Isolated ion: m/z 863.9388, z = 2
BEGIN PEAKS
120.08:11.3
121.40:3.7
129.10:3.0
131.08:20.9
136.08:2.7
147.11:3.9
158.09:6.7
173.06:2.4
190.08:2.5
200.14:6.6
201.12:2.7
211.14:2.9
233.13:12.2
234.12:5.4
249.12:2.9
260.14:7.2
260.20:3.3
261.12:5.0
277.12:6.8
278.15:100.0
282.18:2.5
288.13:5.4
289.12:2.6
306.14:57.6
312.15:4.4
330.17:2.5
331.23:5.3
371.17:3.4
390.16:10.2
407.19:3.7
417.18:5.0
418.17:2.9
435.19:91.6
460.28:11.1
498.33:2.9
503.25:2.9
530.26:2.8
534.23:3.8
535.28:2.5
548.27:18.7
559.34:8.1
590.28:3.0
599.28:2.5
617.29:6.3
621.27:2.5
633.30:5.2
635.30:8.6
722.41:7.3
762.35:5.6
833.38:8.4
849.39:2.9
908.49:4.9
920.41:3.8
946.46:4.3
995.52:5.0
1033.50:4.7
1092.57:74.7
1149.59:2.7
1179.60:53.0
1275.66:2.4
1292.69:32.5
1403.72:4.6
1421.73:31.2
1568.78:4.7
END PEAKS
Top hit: (cam)-TFELSPSWYVEALK (prob. 55%)
Fragment ions: 120.08 imm(F); 129.10 y1-H2O; 131.08 a1; 136.08 imm(Y); 147.11 y1; 201.12 internal-LS; 249.12 internal-FE-CO; 260.20 y2; 277.12 internal-FE; 278.15 a2; 288.13 b2-H2O; 306.14 b2; 312.15 internal-ELS-H2O; 330.17 internal-ELS; 331.23 y3; 371.17 internal-PSW; 407.19 a3; 417.18 b3-H2O; 435.19 b3; 460.28 y4; 530.26 b4-H2O; 534.23 internal-PSWY; 548.27 b4; 559.34 y5; 617.29 b5-H2O; 633.30 internal-PSWYV; 635.30 b5; 722.41 y6; 762.35 internal-PSWYVE; 908.49 y7; 995.52 y8; 1092.57 y9; 1179.60 y10; 1275.66 y11-NH3; 1292.69 y11; 1403.72 y12-H2O; 1421.73 y12

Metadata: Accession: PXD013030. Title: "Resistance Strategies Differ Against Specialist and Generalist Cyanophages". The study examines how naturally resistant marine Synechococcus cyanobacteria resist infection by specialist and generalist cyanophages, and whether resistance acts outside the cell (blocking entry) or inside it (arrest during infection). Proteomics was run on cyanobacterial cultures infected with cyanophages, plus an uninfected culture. The sample: organism: Synechococcus; treatment: cyanophage infection. The digestion used trypsin. The spectra come from Q Exactive, and fragmentation was by HCD.